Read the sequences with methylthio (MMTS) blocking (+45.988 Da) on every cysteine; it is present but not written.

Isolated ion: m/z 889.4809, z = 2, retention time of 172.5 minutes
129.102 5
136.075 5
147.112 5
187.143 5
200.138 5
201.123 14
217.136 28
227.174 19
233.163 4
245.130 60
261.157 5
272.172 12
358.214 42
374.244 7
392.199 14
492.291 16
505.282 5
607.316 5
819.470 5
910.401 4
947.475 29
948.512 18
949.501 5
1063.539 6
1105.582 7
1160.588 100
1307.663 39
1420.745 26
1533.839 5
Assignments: 492.29 y4 | 607.32 y5 +D | 819.47 y7 +LV | 948.51 y8 +E | 1063.54 y9 +D | 1160.59 y10 +P | 1307.66 y11 +F | 1420.75 y12 +L | 1533.84 y13 +I | 245.13 b2 +ML | 358.21 b3 +I | 217.14 a2 | 227.17 int. LI | 233.16 int. LF-CO | 261.16 int. LF | 374.24 int. ILF
First choice: MLILFPDELVDIFGR, 99%
Formula: C84H132N18O22S | Explained intensity: 77% | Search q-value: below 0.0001 | Taxon: Saccharomyces cerevisiae | Order not shown by the fragments: M1-L2, L9-V10, I12-R15

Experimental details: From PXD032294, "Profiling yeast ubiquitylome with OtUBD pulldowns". Derived from Saccharomyces cerevisiae. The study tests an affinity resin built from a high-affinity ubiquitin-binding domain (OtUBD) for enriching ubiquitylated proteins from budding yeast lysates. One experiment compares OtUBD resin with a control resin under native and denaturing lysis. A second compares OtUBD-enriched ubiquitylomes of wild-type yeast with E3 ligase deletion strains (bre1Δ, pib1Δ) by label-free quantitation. The enzyme used for digestion was trypsin. The instrument in this experiment was Q Exactive.